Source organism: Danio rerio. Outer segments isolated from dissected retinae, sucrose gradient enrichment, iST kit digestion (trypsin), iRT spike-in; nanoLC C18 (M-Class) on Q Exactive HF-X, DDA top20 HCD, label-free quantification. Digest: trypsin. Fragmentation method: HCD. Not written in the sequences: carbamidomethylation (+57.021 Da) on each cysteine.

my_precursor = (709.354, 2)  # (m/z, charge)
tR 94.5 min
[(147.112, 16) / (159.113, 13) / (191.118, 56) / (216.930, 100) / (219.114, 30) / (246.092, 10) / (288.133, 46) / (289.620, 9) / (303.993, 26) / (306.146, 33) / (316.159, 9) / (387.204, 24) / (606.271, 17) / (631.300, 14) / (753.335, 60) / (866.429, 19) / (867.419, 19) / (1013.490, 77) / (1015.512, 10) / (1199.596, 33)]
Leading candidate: AFSVFLFNSEEK
ID confidence: very high
Monoisotopic mass: 1416.6925 Da | Explained intensity: 66% | Cleavages seen: 7 of 11 | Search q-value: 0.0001 | Protein match: isopentenyl-diphosphate Delta-isomerase (idi1, F1QVG2) | Taxon: Danio rerio
Fragment matches: 1013.49 b9, 753.34 y6, 191.12 a2, 288.13 b3-18, 1199.60 y10, 306.15 b3, 219.11 b2, 387.20 b4-18, 866.43 y7, 606.27 y5, 147.11 y1